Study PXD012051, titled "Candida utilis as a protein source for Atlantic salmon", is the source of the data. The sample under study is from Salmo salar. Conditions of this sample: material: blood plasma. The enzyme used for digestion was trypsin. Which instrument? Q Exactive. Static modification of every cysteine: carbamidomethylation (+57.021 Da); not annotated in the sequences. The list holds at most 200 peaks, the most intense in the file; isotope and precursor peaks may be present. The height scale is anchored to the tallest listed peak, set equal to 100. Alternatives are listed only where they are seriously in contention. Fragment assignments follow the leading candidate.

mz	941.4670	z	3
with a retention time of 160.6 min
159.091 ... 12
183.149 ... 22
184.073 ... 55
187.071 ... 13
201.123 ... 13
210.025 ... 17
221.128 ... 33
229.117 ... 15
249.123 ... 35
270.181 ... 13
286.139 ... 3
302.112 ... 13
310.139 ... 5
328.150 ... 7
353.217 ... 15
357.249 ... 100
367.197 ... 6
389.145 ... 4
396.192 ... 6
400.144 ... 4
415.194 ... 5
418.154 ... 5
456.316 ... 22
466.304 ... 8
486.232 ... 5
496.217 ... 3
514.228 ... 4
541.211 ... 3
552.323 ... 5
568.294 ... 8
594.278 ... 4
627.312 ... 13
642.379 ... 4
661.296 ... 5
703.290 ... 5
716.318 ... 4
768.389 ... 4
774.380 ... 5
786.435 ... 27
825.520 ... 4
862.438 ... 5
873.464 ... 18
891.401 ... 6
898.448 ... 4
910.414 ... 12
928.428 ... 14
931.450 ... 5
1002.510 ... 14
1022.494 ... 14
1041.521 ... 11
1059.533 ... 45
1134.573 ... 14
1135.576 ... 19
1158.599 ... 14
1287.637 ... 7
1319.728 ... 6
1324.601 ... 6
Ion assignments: 357.249 [y3 +PLK]; 456.316 [y4 +V]; 642.379 [y6 +AD]; 786.435 [y8 +GS]; 873.464 [y9 +S]; 1002.510 [y10 +E]; 1059.533 [y11 +G]; 1158.599 [y12 +V]; 1287.637 [y13 +E]; 249.123 [b2 +TF]; 396.192 [b3 +F]; 1022.494 [b8]; 1041.521 [y11-H2O]; 891.401 [b7-H2O]; 221.128 [a2]; 187.071 [internal-GE]; 201.123 [internal-DL-CO]; 229.117 [internal-DL]; 286.139 [internal-EVG]; 302.112 [internal-WD]; 310.139 [internal-PET-H2O]; 328.150 [internal-PET]; 415.194 [internal-IWD]; 514.228 [internal-PETW]; 627.312 [internal-PETWI]; 159.091 [W immonium]
Candidate: TFFPETWIWDLVEVGESGSADVPLK
Conf.: high, 99%
Modifications: none | Formula: C133H192N28O40 | Calculated monoisotopic mass: 2821.3851 Da | Error: -2.1 ppm | Share of listed intensity explained: 62% | Cleavages seen: 12 of 24 | Protein match: Alpha-2-macroglobulin (LOC106612537, A0ABM3FAY5) | Position in protein: 759-783 | Organism: Salmo salar